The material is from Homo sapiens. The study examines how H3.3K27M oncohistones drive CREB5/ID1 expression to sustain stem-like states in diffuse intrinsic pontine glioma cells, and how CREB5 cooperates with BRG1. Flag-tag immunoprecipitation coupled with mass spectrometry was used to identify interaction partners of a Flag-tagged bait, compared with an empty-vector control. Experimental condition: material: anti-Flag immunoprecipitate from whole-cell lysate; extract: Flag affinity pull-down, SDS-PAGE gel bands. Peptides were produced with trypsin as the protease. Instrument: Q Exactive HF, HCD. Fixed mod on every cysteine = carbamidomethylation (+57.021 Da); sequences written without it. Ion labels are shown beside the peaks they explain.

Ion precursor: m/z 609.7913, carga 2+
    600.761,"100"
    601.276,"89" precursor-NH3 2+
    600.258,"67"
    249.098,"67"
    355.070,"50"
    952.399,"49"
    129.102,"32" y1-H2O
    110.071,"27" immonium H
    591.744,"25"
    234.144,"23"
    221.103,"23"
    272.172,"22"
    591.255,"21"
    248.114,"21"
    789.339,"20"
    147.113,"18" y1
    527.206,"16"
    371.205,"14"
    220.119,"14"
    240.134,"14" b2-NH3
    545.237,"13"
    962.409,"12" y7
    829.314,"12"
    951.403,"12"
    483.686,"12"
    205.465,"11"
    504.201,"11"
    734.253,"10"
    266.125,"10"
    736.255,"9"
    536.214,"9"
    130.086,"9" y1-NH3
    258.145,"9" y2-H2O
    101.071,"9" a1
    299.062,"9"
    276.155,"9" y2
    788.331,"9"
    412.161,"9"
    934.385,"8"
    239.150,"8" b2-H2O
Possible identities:
  QKEQHYEEK (0.90)
Calculated mass: 1217.5677 Da
Share of listed intensity explained: 26%
Backbone bonds with an ion: 3 of 8
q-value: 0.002
From protein: Citron Rho-interacting kinase (CIT, O14578)
Residues: 716-724
Species: Homo sapiens
Observed mass: 1217.568 Da